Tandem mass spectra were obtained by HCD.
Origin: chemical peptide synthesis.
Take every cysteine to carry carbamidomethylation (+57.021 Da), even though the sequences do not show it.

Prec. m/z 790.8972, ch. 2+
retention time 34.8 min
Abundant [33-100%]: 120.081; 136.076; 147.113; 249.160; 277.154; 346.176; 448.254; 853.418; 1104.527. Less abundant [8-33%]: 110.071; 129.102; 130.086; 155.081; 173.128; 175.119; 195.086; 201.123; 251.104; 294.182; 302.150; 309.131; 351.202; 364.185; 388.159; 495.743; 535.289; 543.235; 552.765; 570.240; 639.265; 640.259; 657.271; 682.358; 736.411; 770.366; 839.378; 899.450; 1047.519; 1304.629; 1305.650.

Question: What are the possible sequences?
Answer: LYSIGGHGNFSPGFK
Posterior probability: 0.99

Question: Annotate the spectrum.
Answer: 110.071 imm H | 120.081 imm F | 129.102 y1-H2O | 130.086 y1-NH3 | 136.076 imm Y | 147.113 y1 | 155.081 internal-PG | 173.128 internal-SI-CO | 195.086 internal-GH | 201.123 internal-SI | 249.160 a2 | 251.104 internal-YS | 277.154 b2 | 294.182 y2 | 302.150 internal-PGF | 309.131 internal-HGN | 346.176 b3-H2O | 351.202 y3 | 364.185 b3 | 448.254 y4 | 495.743 y9++ | 535.289 y5 | 552.765 y11++ | 682.358 y6 | 853.418 y8 | 899.450 b9 | 1047.519 y10 | 1104.527 y11 | 1304.629 y13

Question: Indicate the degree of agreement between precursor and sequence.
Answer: Computed m/z 790.8964, giving +1.0 ppm error.

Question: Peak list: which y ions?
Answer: y1, y2, y3, y4, y5, y6, y8, y9, y10, y11 and y13.

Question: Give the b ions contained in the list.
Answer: b2, b3 and b9.